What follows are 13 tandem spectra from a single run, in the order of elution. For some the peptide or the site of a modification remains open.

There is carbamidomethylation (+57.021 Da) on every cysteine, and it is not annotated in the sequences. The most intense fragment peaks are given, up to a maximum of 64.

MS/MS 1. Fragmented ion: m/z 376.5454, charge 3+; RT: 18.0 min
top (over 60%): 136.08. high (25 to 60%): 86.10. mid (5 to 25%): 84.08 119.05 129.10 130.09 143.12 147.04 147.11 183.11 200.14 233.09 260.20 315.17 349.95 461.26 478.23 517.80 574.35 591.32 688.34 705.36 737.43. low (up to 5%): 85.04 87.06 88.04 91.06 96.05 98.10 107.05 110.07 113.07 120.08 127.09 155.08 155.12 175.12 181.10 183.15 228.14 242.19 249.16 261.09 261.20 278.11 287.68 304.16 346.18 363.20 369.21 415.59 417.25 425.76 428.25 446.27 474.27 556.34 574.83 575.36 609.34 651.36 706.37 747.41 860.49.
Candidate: YNLYGK(+14.02)DIK 0.70; else YNLYGKD(+14.02)IK 0.20
Assigned peaks (top candidate): Imm-Y (136.08); Imm-L/I (86.10); internal GK(+14.02) (200.14); y2 (260.20); y5 (574.35); y1 (147.11); y6 (737.43); y1-H2O (129.10); Imm-K-NH3 (84.08); internal YGK(+14.02)D (478.23); y1-NH3 (130.09); internal GK(+14.02)D (315.17); Imm-D (88.04); b2 (278.11); internal NL (228.14); y6 2+ (369.21); y8-NH3 2+ (474.27); Imm-N (87.06); y2-H2O (242.19); y5-H2O (556.34); internal GK(+14.02)DI (428.25); y7 2+ (425.76); y5 2+ (287.68); y7-NH3 2+ (417.25); b2-NH3 (261.09); a3 (363.20)

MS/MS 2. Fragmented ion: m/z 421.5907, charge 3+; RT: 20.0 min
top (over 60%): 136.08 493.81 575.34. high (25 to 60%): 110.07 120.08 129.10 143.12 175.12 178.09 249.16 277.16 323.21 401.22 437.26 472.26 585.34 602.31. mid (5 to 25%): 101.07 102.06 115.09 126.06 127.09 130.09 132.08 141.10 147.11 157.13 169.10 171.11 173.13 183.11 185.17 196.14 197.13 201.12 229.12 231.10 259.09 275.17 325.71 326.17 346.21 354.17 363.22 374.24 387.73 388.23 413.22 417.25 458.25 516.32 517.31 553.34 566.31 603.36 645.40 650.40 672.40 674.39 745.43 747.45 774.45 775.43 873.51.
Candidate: IYLVETK(+28.03)VNR 0.85
Assigned peaks: y8 2+ (493.81); Imm-Y (136.08); y9 2+ (575.34); y1 (175.12); a2 (249.16); y7 2+ (437.26); y5 2+ (323.21); b2 (277.16); y6 (774.45); Imm-E (102.06); y7 (873.51); y6 2+ (387.73); y5 (645.40); y3 (388.23)

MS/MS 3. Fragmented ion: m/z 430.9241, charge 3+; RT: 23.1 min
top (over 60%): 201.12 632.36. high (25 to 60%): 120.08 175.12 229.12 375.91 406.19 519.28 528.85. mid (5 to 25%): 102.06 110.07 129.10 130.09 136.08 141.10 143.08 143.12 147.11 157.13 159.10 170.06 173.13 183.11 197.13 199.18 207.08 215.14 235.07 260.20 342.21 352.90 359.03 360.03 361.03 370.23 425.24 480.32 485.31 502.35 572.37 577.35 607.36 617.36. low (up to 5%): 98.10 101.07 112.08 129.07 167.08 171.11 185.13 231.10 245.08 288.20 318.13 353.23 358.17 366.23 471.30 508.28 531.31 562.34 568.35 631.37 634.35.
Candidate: M(+15.99)SPTSLK(+28.03)ITLR 0.85
Assigned peaks: y9 2+ (528.85); y1 (175.12); y8 2+ (480.32); a2 (207.08); y10 2+ (572.37); y4-NH3 (485.31); y9 3+ (352.90); precursor-NH3 3+ (425.24); y2 (288.20)

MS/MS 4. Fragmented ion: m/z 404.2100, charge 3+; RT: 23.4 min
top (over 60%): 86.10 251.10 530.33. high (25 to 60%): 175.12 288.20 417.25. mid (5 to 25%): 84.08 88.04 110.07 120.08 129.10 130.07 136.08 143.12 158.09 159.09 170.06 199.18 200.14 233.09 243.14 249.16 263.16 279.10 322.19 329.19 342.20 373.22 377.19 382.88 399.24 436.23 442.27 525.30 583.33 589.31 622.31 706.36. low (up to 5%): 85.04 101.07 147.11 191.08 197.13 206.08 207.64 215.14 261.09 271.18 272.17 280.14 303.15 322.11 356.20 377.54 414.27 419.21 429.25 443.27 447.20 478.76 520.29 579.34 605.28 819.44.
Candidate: GK(+14.02)ELM(+15.99)WNFR 0.85
Assigned peaks: Imm-L/I (86.10); y1 (175.12); Imm-W (159.09); y3 (436.23); y4 (622.31); b4 (442.27); y2 (322.19); precursor-CH4SO 3+ (382.88); Imm-F (120.08); b2 (200.14); b3 (329.19); b5-CH4SO (525.30); y1-NH3 (158.09); b5 (589.31); y3-NH3 (419.21); a4 (414.27); y4-NH3 2+ (303.15); y4-NH3 (605.28)

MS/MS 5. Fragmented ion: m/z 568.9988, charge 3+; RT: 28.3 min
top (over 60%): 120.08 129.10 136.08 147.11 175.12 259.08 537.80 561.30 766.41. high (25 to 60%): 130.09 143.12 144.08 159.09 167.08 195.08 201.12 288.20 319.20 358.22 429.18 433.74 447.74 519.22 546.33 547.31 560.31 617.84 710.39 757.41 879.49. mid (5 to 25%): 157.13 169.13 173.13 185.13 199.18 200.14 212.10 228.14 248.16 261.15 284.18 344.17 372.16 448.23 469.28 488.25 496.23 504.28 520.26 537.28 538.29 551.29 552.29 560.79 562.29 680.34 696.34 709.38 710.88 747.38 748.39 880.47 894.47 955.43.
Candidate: LDSGK(+14.02)ELHINLIPNK 0.50; else LDSGKE(+14.02)LHINLIPNK 0.20; else LD(+14.02)SGKELHINLIPNK 0.15
Assigned peaks (top candidate): y1-H2O (129.10); b10 2+ (561.30); y1 (147.11); y3 (358.22); y1-NH3 (130.09); b11 2+ (617.84); b8 2+ (447.74); b7 (757.41); a2 (201.12); b8 (894.47); b10-H2O 2+ (552.29); b9 2+ (504.28); y2 (261.15); y5-NH3 2+ (284.18)

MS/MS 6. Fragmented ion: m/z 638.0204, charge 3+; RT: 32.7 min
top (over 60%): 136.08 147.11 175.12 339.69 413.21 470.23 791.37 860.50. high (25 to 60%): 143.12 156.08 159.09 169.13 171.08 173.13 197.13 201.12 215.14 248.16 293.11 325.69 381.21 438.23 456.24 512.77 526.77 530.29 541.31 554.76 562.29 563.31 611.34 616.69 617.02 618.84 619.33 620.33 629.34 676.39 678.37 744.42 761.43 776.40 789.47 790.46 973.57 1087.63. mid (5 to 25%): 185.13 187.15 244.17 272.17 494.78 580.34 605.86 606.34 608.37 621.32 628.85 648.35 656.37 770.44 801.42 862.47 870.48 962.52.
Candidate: K(+14.02)NGGLGHM(+15.99)NIALLSDLTK 0.90
Assigned peaks: y8 (860.50); b9 2+ (470.23); y1 (147.11); b8 2+ (413.21); b7 2+ (339.69); b7 (678.37); b11 2+ (562.29); y7 (789.47); precursor-CH4SO 3+ iso1 (617.02); y5 (563.31); b6 (541.31); y6 (676.39); b10 2+ (526.77); y2 (248.16); b15 2+ (776.40); b12 2+ (618.84); y10 (1087.63); precursor-CH4SO 3+ (616.69)

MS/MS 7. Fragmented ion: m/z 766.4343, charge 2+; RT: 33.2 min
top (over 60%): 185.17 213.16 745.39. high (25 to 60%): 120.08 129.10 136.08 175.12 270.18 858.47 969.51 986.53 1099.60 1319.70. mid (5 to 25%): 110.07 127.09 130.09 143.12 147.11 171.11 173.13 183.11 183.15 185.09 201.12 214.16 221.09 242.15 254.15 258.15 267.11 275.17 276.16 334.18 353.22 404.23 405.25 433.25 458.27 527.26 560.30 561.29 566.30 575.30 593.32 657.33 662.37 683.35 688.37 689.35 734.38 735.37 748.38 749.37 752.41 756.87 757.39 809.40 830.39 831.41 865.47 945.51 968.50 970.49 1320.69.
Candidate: VLGYIQLGQK(+27.99)EGAK 0.90
Assigned peaks: a2 (185.17); b2 (213.16); y7 (745.39); y8 (858.47); Imm-Y (136.08); y9-NH3 (969.51); y9 (986.53); y10 (1099.60); b3 (270.18); y1-H2O (129.10); y12 (1319.70); a4 (405.25); y1 (147.11); internal LGY (334.18); b4 (433.25); internal LG-CO (143.12); y5 (560.30); internal IQ (242.15); y1-NH3 (130.09); y9-H2O (968.50); internal LG (171.11); y6 (688.37); y2-NH3 (201.12); y3 (275.17); y3-NH3 (258.15); internal GY (221.09); b2 iso1 (214.16)

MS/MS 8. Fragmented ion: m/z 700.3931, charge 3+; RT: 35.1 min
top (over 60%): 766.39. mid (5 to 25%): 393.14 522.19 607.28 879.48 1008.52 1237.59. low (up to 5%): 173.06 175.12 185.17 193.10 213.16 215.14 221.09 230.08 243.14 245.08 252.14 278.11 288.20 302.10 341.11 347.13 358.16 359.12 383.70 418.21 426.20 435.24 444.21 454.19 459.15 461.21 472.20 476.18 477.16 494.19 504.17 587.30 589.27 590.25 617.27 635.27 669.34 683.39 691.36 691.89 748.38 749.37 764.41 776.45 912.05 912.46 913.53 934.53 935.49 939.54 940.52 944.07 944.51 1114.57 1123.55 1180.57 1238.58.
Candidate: no confident match

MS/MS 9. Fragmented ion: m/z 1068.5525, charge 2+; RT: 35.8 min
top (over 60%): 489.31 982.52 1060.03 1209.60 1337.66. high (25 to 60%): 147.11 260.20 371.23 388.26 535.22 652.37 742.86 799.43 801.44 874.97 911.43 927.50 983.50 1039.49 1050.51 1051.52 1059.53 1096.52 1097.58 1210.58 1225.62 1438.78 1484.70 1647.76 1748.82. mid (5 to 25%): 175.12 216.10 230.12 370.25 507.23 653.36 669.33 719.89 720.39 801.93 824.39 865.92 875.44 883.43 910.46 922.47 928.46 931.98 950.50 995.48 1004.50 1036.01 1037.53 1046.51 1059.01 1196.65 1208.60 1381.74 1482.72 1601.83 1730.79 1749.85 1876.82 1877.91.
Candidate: GDTNFYGK(+28.03)QGIQFYTQLK 0.85
Assigned peaks: precursor-NH3 2+ (1060.03); y16 2+ (982.52); b11 (1209.60); b12 (1337.66); y4 (489.31); b13 (1484.70); b9 (1039.49); y2 (260.20); y12 (1438.78); b8 (911.43); precursor-H2O 2+ (1059.53); b14 (1647.76); y5 (652.37); b13 2+ (742.86); y9 (1097.58); y3-NH3 (371.23); y6 (799.43); y7 (927.50); b15 (1748.82); y13 2+ (801.44); y1 (147.11); b10 (1096.52); y3 (388.26); y14 2+ (874.97); b5 (535.22); internal TQ (230.12); b15-H2O 2+ (865.92); y3-H2O (370.25); b12 2+ (669.33); y12 2+ (719.89); b14 2+ (824.39); b17 2+ (995.48); b15-H2O (1730.79); internal TN (216.10); y15 2+ (931.98); y7-NH3 (910.46); a8 (883.43)

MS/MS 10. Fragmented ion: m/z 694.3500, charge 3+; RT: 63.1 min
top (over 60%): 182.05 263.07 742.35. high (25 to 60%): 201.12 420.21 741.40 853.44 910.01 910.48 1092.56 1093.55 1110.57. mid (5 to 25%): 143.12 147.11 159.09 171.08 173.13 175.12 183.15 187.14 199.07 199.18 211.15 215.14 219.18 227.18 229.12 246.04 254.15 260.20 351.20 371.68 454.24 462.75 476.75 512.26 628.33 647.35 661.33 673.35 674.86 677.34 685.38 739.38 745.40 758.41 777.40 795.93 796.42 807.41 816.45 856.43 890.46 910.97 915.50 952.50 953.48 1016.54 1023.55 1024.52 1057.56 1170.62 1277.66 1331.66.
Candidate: DM(+15.99)IDLEANFEK(+14.02)IENELK 0.40; else DM(+15.99)IDLEANFE(+14.02)KIENELK 0.15; else DM(+15.99)IDLEANFEKIENE(+14.02)LK 0.15; else DM(+15.99)IDLEANFEKIE(+14.02)NELK 0.15
Assigned peaks (top candidate): b2 (263.07); y14 2+ (853.44); y12 2+ (739.38); y1 (147.11); y2 (260.20); y13 2+ (795.93); b2-CH4SO (199.07); y11 2+ (674.86); y6 (745.40); y10 (1277.66); y11-NH3 (1331.66)

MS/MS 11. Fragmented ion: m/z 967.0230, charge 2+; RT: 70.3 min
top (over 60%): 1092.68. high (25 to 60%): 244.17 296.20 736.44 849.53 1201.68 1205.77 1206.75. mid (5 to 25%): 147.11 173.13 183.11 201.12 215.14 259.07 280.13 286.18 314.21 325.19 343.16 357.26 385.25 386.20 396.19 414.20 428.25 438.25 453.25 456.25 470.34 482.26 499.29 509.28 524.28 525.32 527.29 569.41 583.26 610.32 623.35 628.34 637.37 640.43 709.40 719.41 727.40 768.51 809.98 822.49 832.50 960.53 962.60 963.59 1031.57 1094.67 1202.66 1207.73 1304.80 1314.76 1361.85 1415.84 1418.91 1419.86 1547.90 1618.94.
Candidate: EM(+15.99)LQTLGLASIDELIE(+14.02)K 0.20; else EM(+15.99)LQTLGLASIDE(+14.02)LIEK 0.10; else EM(+15.99)LQTLGLASID(+14.02)ELIEK 0.10
Assigned peaks (top candidate): y11 (1201.68); y9 (1031.57); y3-H2O (385.25); y8 (960.53); y12 (1314.76); b2-H2O (259.07); y1 (147.11)

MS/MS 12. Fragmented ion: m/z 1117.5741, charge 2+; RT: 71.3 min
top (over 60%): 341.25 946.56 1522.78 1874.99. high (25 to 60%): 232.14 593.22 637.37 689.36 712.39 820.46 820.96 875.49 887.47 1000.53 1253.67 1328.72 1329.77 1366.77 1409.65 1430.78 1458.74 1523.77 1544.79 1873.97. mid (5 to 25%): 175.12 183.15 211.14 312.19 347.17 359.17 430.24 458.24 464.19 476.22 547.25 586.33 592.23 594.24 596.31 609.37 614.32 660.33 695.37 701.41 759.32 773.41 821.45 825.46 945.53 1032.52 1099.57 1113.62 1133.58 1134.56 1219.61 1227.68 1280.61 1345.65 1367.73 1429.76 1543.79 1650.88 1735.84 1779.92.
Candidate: GAGVTLNVLEM(+15.99)TSEDLE(+14.02)NALK 0.25; else GAGVTLNVLEM(+15.99)TSEDLENALK(+14.02) 0.05
Assigned peaks (top candidate): y12 (1409.65); b8 (712.39); b7-NH3 (596.31); y10 (1133.58); y12-CH4SO (1345.65); y9 (1032.52); y11 (1280.61); b8-NH3 (695.37); y6 (701.41); y15 (1735.84)

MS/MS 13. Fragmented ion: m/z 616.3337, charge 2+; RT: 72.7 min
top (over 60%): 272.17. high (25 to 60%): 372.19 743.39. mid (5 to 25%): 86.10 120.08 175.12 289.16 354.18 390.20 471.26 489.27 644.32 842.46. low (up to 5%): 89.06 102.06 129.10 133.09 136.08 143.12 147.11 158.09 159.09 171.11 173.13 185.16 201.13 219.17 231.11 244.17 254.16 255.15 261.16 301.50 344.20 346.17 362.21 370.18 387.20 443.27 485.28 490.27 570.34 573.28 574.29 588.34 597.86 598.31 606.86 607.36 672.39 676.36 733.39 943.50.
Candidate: (+27.99)-LFTVVAWDPR 0.90
Assigned peaks: y2 (272.17); y6 2+ (372.19); y6 (743.39); Imm-F (120.08); b4-H2O (471.26); Imm-L/I (86.10); b3 (390.20); b2 (289.16); y5 (644.32); y1 (175.12); y7 (842.46); b4 (489.27); b5 (588.34); y4 (573.28); y2-NH3 (255.15); internal TV-CO (173.13); internal TV (201.13); y8 (943.50); a2 (261.16); a3 (362.21); Imm-W (159.09); y2-H2O (254.16); y3 (387.20); b5-H2O (570.34); internal VA-CO (143.12); y1-NH3 (158.09); y3-NH3 (370.18); internal VA (171.11)

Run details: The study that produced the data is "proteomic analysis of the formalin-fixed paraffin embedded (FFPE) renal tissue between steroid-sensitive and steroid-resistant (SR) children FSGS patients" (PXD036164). The sample was prepared from Homo sapiens. Sample details: material: kidney biopsy, formalin-fixed paraffin-embedded; clinical group: focal segmental glomerulosclerosis (children). The sample was digested using trypsin. Tandem mass spectra were obtained on Q Exactive HF by means of HCD fragmentation.